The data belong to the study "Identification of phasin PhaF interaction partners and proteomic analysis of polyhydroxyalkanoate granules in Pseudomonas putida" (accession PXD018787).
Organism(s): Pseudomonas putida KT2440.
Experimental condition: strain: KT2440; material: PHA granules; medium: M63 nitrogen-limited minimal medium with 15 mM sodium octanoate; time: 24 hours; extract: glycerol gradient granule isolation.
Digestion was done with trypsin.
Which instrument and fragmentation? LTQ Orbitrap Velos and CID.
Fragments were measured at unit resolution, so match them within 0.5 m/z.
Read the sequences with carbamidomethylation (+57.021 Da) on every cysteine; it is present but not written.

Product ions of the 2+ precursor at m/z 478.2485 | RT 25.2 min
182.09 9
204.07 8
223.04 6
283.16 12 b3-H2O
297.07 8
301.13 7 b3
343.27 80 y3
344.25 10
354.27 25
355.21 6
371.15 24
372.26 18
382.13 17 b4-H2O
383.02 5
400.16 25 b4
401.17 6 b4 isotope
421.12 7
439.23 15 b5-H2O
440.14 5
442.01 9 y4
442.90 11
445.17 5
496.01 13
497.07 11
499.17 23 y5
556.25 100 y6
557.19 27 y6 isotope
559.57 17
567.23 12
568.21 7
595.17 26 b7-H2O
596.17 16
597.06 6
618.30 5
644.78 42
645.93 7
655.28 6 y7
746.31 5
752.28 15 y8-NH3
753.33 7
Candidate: EGNVGGVPAR (confident)
Molecular formula: C39H66N14O14 | Backbone bonds with an ion: 5 of 9 | Source protein: Sarcosine oxidase subunit alpha (soxA, Q88R09) | Organism: Pseudomonas putida | Precursor neutral mass: 954.482 Da